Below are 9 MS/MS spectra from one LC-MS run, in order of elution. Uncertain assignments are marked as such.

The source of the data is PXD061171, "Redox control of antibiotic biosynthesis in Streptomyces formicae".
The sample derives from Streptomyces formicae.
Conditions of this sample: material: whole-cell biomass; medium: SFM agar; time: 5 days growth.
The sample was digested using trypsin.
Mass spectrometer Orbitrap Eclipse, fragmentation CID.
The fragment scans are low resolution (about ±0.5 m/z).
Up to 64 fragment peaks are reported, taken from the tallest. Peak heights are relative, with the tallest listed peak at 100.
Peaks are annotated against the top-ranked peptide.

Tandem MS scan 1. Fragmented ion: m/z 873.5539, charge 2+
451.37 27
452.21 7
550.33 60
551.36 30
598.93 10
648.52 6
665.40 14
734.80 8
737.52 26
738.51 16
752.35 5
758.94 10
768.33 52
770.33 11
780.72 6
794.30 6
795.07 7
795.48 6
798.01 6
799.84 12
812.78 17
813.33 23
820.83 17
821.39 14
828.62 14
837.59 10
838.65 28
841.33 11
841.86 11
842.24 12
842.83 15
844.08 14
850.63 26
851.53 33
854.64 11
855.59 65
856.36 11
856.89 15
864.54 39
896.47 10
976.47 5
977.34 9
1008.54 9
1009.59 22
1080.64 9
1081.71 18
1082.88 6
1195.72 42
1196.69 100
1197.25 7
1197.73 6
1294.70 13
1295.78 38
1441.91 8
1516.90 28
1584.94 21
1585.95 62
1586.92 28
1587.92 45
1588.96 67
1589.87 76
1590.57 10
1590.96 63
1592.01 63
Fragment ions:
mz,ion
451.37,y1 +K[+304.2071]
550.33,y2 +V
665.40,y3 +D
1008.54,y6 +LTE
737.52,b1 +[+304.2071]-K[+304.2071]
850.63,b2 +L
1080.64,b4 +TE
1195.72,b5 +D
1294.70,b6 +V
864.54,precursor-H2O^2
452.21,y1 isotope
Plausible peptides:
- [+304.2071]-K[+304.2071]LTEDVK[+304.2071] as its M+1 isotope (probable, 90%)
PTMs: a TMTpro tag on the N-terminus, a TMTpro tag on K1 and a TMTpro tag on K7
Source protein: Phosphoglycerate kinase (pgk, A0ABY3WSF7)

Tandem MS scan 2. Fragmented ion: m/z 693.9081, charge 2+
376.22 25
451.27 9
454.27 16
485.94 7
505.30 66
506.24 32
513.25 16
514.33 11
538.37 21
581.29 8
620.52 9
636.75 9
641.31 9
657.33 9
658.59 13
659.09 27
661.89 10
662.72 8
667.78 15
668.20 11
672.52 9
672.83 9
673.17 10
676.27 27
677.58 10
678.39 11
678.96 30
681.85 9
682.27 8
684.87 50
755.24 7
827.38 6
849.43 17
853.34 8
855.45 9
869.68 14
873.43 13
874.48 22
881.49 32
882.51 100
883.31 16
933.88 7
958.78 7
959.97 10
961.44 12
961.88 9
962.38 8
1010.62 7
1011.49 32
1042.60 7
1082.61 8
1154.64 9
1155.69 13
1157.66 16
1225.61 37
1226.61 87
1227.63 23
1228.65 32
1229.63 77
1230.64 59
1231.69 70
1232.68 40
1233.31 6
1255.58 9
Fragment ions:
mz,ion
513.25,y5
881.49,y9
1010.62,y10 +E
376.22,b1 +[+304.2071]-A
505.30,b2 +E
673.17,b4 +PA
873.43,b6 +SL
1154.64,b9 +PAL
855.45,b6-H2O
684.87,precursor-H2O^2
Plausible peptides:
- [+304.2071]-AEPASLPALGR as its M+1 isotope (secure, 98%)
PTMs: a TMTpro tag on the N-terminus
Source protein: Uncharacterized protein (KY5_0196, A0A291Q141)

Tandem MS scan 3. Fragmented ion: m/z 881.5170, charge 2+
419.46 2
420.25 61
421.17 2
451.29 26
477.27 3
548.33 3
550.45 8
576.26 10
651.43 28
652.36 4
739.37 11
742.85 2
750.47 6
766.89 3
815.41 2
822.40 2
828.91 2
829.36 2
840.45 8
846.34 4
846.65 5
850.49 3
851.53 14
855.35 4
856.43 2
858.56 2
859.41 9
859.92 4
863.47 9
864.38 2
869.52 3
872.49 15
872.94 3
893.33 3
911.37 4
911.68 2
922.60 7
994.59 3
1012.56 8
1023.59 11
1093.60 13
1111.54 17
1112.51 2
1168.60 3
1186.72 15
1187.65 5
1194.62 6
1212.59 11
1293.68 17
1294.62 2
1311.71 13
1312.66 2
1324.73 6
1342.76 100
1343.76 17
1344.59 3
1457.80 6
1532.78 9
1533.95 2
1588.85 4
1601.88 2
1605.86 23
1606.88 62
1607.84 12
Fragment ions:
mz,ion
451.29,y1 +K[+304.2071]
550.45,y2 +V
651.43,y3 +T
750.47,y4 +V
851.53,y5 +T
922.60,y6 +A
1023.59,y7 +T
1186.72,y8 +Y
1342.76,y10 +GV
420.25,b1 +[+304.2071]-N[+0.9840]
477.27,b2 +G
576.26,b3 +V
739.37,b4 +Y
840.45,b5 +T
911.37,b6 +A
1012.56,b7 +T
1111.54,b8 +V
1212.59,b9 +T
1311.71,b10 +V
1168.60,y8-H2O
1324.73,y10-H2O
822.40,b5-H2O
994.59,b7-H2O
1093.60,b8-H2O
1194.62,b9-H2O
1293.68,b10-H2O
548.33,a3
872.49,precursor-H2O^2
421.17,b1 isotope
652.36,y3 isotope
1112.51,b8 isotope
1187.65,y8 isotope
1312.66,b10 isotope
1343.76,y10 isotope
Plausible peptides:
- [+304.2071]-N[+0.9840]GVYTATVTVK[+304.2071] (secure, 99%)
PTMs: a TMTpro tag on the N-terminus, deamidation on N1 and a TMTpro tag on K11
Source protein: Cytochrome (KY5_6931, A0A291QJP6)

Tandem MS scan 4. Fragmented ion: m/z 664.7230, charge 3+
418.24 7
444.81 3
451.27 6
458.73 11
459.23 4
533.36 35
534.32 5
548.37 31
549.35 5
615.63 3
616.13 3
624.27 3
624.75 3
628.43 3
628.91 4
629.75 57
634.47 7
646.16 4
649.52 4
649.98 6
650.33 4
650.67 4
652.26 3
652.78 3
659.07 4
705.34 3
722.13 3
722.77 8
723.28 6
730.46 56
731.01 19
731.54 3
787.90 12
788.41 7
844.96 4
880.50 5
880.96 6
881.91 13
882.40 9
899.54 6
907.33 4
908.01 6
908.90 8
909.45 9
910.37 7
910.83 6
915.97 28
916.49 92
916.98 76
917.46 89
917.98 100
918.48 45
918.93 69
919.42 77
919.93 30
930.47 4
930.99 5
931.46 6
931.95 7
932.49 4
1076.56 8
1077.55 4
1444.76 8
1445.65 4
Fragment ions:
mz,ion
451.27,y1 +K[+304.2071]
548.37,y2 +P
1076.56,y7
730.46,y10^2 +LNR
787.90,y11^2 +D
418.24,b1 +[+304.2071]-I
533.36,b2 +D
916.49,b5 +LNR
458.73,b5^2
1444.76,b10
628.43,b3-H2O
899.54,b5-NH3
534.32,b2 isotope
549.35,y2 isotope
1077.55,y7 isotope
1445.65,b10 isotope
Plausible peptides:
- [+304.2071]-IDLNRPGC[+57.0215]TLPK[+304.2071] (secure, 99%)
PTMs: a TMTpro tag on the N-terminus, carbamidomethylation on C8 and a TMTpro tag on K12
Source protein: Serine protease (KY5_7358c, A0A291QLI5)

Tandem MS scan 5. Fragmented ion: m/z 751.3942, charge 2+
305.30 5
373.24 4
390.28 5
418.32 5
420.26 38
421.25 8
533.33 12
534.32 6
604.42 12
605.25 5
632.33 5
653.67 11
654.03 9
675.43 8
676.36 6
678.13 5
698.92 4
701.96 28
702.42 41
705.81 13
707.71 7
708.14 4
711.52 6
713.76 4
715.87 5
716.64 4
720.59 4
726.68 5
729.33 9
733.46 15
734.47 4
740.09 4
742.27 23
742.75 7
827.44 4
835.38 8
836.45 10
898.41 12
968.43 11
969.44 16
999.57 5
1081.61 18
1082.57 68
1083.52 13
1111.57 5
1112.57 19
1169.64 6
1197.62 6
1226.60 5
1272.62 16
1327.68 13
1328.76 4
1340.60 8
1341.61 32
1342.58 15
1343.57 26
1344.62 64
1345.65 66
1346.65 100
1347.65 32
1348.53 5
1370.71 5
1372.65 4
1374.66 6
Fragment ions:
mz,ion
390.28,y4
968.43,y9
1081.61,y10 +L
420.26,b1 +[+304.2071]-D
533.33,b2 +L
604.42,b3 +A
675.43,b4 +A
835.38,b5 +C[+57.0215]
1111.57,b7 +YL
373.24,y4-NH3
1197.62,a9
421.25,b1 isotope
605.25,b3 isotope
Plausible peptides:
- [+304.2071]-DLAAC[+57.0215]YLGGTR as its M+1 isotope (favoured, 65%)

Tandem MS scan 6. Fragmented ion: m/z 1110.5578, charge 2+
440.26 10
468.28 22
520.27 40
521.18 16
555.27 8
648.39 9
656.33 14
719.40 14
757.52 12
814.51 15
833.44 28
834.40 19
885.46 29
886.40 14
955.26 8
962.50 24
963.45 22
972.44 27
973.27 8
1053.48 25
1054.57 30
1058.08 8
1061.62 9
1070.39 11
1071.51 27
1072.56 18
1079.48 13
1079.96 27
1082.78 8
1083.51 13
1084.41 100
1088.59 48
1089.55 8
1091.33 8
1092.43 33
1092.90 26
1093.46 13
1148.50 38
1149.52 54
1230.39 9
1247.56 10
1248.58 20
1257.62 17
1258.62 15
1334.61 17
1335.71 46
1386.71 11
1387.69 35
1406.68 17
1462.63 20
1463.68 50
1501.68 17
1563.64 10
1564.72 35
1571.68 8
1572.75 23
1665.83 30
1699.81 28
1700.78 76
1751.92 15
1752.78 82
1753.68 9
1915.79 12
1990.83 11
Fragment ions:
mz,ion
520.27,y4
648.39,y5 +Q
719.40,y6 +A
834.40,y7 +N[+0.9840]
963.45,y8 +E
1149.52,y9 +W
1248.58,y10 +V
1335.71,y11 +S
1406.68,y12 +A
1463.68,y13 +G
1564.72,y14 +T
1665.83,y15 +T
833.44,y15^2
1752.78,y16 +S
468.28,b1 +[+304.2071]-Y
555.27,b2 +S
656.33,b3 +T
757.52,b4 +T
814.51,b5 +G
885.46,b6 +A
972.44,b7 +S
1071.51,b8 +V
1257.62,b9 +W
1386.71,b10 +E
1501.68,b11 +N[+0.9840]
1572.75,b12 +A
1700.78,b13 +Q
1053.48,b8-H2O
440.26,a1
521.18,y4 isotope
886.40,b6 isotope
973.27,b7 isotope
1072.56,b8 isotope
1258.62,b9 isotope
1753.68,y16 isotope
Plausible peptides:
- [+304.2071]-YSTTGASVWEN[+0.9840]AQPTFR (favoured, 65%)
- [+304.2071]-YSTTGASVWENAQPTFR as its M+1 isotope (outside chance, 20%)
Source protein: Amidophosphoribosyltransferase (purF, A0A291QBS5)

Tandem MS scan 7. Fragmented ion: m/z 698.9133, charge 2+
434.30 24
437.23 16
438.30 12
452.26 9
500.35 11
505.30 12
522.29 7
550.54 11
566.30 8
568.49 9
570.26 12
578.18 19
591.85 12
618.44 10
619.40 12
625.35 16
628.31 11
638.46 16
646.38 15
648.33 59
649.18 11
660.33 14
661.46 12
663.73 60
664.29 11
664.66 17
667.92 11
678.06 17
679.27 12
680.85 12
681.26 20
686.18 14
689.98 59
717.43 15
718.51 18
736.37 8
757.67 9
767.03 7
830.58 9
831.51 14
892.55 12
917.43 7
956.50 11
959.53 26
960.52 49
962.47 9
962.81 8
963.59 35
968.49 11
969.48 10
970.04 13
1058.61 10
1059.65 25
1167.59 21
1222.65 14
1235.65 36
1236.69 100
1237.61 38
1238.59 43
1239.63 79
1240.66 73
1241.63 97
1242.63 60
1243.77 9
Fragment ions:
mz,ion
437.23,y3 +VYR
566.30,y4 +E
962.47,y8
434.30,b1 +[+304.2071]-E
505.30,b2 +A
618.44,b3 +L
717.43,b4 +V
830.58,b5 +L
959.53,b6 +E
1058.61,b7 +V
Plausible peptides:
- [+304.2071]-EALVLEVYR as its M+1 isotope (probable, 85%)
PTMs: a TMTpro tag on the N-terminus
Source protein: Transcriptional regulator XdhR, TetR family (KY5_0468, A0A291Q1X3)

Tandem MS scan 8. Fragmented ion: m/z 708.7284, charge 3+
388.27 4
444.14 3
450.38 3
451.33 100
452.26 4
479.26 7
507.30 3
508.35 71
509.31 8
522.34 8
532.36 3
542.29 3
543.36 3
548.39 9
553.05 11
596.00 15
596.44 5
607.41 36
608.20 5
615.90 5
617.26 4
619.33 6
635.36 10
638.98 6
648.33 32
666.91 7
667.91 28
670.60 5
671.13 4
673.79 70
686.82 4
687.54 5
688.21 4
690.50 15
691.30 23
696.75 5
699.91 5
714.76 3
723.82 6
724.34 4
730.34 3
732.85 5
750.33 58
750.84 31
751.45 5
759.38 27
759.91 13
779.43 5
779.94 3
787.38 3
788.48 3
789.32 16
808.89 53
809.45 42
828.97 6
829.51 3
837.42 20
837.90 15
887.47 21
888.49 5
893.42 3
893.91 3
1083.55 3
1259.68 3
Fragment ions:
mz,ion
451.33,y1 +K[+304.2071]
508.35,y2 +G
607.41,y3 +V
779.43,y5 +TA
619.33,y9^2
887.47,b6
1083.55,b8 +PV
542.29,b8^2
615.90,b9^2 +F
673.79,b10^2 +D
759.38,b12^2 +TA
808.89,b13^2 +V
837.42,b14^2 +G
750.33,b12-H2O^2
452.26,y1 isotope
509.31,y2 isotope
888.49,b6 isotope
Plausible peptides:
- [+304.2071]-PGNAGWPVFDTAVGK[+304.2071] (probable, 90%)
PTMs: a TMTpro tag on the N-terminus and a TMTpro tag on K15

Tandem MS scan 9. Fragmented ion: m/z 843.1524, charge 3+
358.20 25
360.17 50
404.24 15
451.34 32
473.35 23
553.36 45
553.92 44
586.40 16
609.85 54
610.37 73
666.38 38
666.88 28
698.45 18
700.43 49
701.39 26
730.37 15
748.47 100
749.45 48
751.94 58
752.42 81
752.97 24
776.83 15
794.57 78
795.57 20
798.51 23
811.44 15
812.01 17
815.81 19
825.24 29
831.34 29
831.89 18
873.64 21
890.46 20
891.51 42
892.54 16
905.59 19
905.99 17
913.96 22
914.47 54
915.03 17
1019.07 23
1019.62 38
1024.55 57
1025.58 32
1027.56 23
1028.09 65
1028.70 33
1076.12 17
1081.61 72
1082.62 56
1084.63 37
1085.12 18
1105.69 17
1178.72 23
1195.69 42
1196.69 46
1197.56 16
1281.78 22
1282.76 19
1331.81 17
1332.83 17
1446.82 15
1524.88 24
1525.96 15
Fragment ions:
mz,ion
360.17,y3 +GQR
473.35,y4 +L
586.40,y5 +L
700.43,y6 +N
1024.55,y9 +PNL
1081.61,y10 +G
1195.69,y11 +N
890.46,y16^2
748.47,b5
1105.69,b8 +PIM[+15.9949]
1331.81,b10 +IL
666.38,b10^2
752.42,b12^2 +NG
914.47,b15^2 +PNL
1027.56,b17^2 +NL
730.37,b5-H2O
701.39,y6 isotope
749.45,b5 isotope
1025.58,y9 isotope
1082.62,y10 isotope
1332.83,b10 isotope
Plausible peptides:
- [+304.2071]-SLATAPIM[+15.9949]ILNGPNLNLLGQR as its M+1 isotope (uncertain, 45%)
- [+304.2071]-SLATAPIM[+15.9949]ILN[+0.9840]GPNLNLLGQR (uncertain, 45%)
Source protein: 3-dehydroquinate dehydratase (aroQ, A0A291Q5C3)